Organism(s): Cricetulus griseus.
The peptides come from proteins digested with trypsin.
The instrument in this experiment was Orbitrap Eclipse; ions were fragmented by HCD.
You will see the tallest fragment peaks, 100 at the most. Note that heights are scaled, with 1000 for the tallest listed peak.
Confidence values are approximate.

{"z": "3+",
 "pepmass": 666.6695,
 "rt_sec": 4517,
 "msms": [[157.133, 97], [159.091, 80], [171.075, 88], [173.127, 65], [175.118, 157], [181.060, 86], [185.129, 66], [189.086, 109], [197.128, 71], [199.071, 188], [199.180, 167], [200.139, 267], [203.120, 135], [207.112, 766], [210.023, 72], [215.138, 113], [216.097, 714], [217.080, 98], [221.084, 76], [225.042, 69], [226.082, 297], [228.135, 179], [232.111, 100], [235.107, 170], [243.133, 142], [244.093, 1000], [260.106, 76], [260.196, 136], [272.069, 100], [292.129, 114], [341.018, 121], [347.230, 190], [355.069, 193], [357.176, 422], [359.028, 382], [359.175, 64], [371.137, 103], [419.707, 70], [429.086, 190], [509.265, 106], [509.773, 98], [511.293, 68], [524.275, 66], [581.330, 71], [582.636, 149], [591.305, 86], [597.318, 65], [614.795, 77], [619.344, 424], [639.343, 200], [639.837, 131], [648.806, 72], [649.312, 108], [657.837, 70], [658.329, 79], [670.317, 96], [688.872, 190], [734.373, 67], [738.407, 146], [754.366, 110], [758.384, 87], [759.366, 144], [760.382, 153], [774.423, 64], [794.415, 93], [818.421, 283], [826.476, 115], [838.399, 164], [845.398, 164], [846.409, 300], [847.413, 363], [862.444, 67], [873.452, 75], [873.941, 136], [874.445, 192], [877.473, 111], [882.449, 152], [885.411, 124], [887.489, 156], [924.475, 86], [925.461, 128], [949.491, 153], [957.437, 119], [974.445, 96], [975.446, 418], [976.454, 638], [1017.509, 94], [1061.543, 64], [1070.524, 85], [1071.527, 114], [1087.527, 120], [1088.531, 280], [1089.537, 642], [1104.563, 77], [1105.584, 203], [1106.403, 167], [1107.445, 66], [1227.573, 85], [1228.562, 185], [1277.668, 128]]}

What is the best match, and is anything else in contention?
AYQC[Carbamidomethyl]VVSLQSKDPDFIK, probability 99%

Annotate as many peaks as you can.
260.20 [y2]; 619.34 [y5]; 734.37 [y6]; 949.49 [y8]; 1277.67 [y11]; 639.34 [y11^2+]; 688.87 [y12^2+]; 738.41 [y13^2+]; 818.42 [y14^2+]; 882.45 [y15^2+]; 235.11 [b2]; 359.18 [y6-NH3^2+]; 873.45 [y15-H2O^2+]; 873.94 [y15-NH3^2+]; 207.11 [a2]; 874.45 [y15-NH3^2+ M+1]

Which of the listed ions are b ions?
b2.